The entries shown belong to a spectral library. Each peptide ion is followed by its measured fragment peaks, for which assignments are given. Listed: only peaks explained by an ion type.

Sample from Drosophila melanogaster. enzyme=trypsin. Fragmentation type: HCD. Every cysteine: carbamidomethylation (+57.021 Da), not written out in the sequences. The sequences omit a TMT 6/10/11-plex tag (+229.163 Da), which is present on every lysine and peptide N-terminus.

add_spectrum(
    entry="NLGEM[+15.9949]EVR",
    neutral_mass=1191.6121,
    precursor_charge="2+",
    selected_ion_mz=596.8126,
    peak_mz=[102.06,112.09,158.09,175.12,230.17,257.16,274.19,316.22,344.21,403.23,429.30,457.30,486.27,514.32,564.81,615.37,643.36,672.33,726.40,785.41,855.44],
    h=[145,104,347,833,690,208,1000,232,525,128,170,248,227,422,223,309,556,127,271,130,269],
    assignment=["imm E","imm R-NH3","y1-NH3","y1","whole tag","y2-NH3","y2","a1","b1","y3","a2","b2","y4-CH4SO","b3","p-CH4SO^2","a4","b4","y6-CH4SO","b5-CH4SO","y7-CH4SO","b6-CH4SO"]
)
Confidence in the match: 99%

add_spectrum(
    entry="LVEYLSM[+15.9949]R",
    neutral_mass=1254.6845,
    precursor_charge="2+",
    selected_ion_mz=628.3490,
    peak_mz=[112.09,136.08,158.09,175.12,201.12,229.12,230.17,258.16,315.26,343.25,392.18,414.33,442.32,543.37,571.37,621.34,706.43,734.43,847.51,849.45],
    h=[86,314,185,504,65,176,1000,81,271,590,110,123,264,138,897,221,221,380,105,131],
    assignment=["imm R-NH3","imm Y","y1-NH3","y1","internal-LS","internal-VE","whole tag","y2-CH4SO","a1","b1","internal-VEY","a2","b2","a3","b3","y5-CH4SO","a4","b4","b5","y7-CH4SO"]
)
Confidence in the match: 99%

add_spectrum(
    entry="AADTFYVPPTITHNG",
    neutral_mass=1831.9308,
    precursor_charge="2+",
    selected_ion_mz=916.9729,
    peak_mz=[110.07,120.08,136.08,190.08,195.11,199.11,211.12,230.17,239.11,252.11,273.21,278.15,296.16,301.21,310.12,327.14,372.25,409.25,428.19,487.27,510.29,588.32,707.40,717.38,735.39,836.43,870.46,898.45,969.53,970.53,997.52,998.53],
    h=[1000,66,272,64,57,57,51,196,298,160,50,117,217,110,75,296,79,128,113,433,94,332,203,78,806,172,296,962,104,122,475,548],
    assignment=["imm H","imm F","imm Y","y2","internal-PP","internal-PT","internal-TH-CO","whole tag","internal-TH","internal-HN","a1","internal-PPT-H2O","internal-PPT","b1","y3-NH3","y3","b2","internal-PPTI","y4","b3","internal-PPTIT","b4","a5","b5-H2O","b5","y8","b14-H2O^2","b6","a7","a7+i","b7","b7+i"]
)
Confidence in the match: 99%